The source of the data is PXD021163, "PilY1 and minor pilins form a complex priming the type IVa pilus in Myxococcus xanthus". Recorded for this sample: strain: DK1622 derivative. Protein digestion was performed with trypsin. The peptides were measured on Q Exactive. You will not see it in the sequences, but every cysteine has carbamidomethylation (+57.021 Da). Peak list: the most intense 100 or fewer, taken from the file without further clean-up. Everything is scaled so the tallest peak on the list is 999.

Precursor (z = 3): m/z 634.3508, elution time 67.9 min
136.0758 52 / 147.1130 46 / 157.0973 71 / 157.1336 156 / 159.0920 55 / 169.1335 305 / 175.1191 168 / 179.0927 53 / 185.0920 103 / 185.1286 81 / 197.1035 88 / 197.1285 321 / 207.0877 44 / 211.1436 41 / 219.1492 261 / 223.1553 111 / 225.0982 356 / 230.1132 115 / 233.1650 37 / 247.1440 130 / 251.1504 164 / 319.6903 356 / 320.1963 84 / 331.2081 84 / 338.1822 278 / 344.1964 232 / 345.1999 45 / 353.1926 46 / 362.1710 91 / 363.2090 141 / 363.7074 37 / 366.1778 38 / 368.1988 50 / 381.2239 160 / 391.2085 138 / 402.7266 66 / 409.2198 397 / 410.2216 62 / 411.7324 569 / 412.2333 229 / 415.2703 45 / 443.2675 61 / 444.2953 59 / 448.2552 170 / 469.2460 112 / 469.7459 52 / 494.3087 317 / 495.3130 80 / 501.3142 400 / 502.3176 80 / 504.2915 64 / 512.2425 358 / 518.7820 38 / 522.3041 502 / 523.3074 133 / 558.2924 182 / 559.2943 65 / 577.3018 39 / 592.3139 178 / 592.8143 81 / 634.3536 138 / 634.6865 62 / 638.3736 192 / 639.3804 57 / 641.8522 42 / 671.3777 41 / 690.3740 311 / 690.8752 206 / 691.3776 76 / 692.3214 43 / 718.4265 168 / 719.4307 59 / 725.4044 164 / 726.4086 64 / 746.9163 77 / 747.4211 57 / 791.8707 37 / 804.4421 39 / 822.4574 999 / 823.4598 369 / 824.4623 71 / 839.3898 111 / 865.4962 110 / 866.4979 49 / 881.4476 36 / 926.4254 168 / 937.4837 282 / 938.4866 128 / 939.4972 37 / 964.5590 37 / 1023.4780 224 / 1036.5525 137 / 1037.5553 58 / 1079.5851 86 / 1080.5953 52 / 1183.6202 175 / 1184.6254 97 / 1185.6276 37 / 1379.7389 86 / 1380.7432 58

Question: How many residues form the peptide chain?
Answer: 18 residues in total.

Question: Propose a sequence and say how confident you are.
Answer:
1) ALSHLPVFVDPSHGIGVR [confident, 99%]

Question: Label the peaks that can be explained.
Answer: 157.0973 (int. GV), 157.1336 (a2), 169.1335 (int. PV-CO), 175.1191 (y1), 185.0920 (int. PS), 185.1286 (b2), 197.1035 (int. SH-CO), 197.1285 (int. PV), 207.0877 (int. SH-H2O), 211.1436 (int. LP), 223.1553 (int. HL-CO), 225.0982 (int. SH), 251.1504 (int. HL), 319.6903 (y6²⁺), 331.2081 (y3), 338.1822 (int. LSH), 362.1710 (int. FVD), 363.2090 (y7²⁺), 363.7074 (y7²⁺ 13C), 381.2239 (a4), 391.2085 (b4-H2O), 402.7266 (y8-H2O²⁺), 409.2198 (b4), 410.2216 (b4 13C), 411.7324 (y8²⁺), 412.2333 (y8²⁺ 13C), 443.2675 (int. PVFV), 444.2953 (y4), 469.2460 (y9²⁺), 469.7459 (y9²⁺ 13C), 494.3087 (a5), 495.3130 (a5 13C), 501.3142 (y5), 502.3176 (y5 13C), 504.2915 (b5-H2O), 518.7820 (y10²⁺), 522.3041 (b5), 523.3074 (b5 13C), 558.2924 (int. PVFVD), 559.2943 (int. PVFVD 13C), 592.3139 (y11²⁺), 592.8143 (y11²⁺ 13C), 634.3536 (prec³⁺), 634.6865 (prec³⁺ 13C), 638.3736 (y6), 639.3804 (y6 13C), 641.8522 (y12²⁺), 690.3740 (y13²⁺), 690.8752 (y13²⁺ 13C), 691.3776 (y13²⁺ 13C2), 718.4265 (b7), 719.4307 (b7 13C), 725.4044 (y7), 726.4086 (y7 13C), 746.9163 (y14²⁺), 747.4211 (y14²⁺ 13C), 804.4421 (y8-H2O), 822.4574 (y8), 823.4598 (y8 13C), 824.4623 (y8 13C2), 865.4962 (b8), 866.4979 (b8 13C), 937.4837 (y9), 938.4866 (y9 13C), 939.4972 (y9 13C2), 964.5590 (b9), 1036.5525 (y10), 1037.5553 (y10 13C), 1079.5851 (b10), 1080.5953 (b10 13C), 1183.6202 (y11), 1184.6254 (y11 13C), 1185.6276 (y11 13C2), 1379.7389 (y13), 1380.7432 (y13 13C)
Another precursor seems to contribute: VFPSFDEPGFK (2+), giving 147.1130 (y1), 247.1440 (b2), 344.1964 (b3), 448.2552 (y4), 577.3018 (y5), 692.3214 (y6), 839.3898 (y7), 926.4254 (y8), 1023.4780 (y9)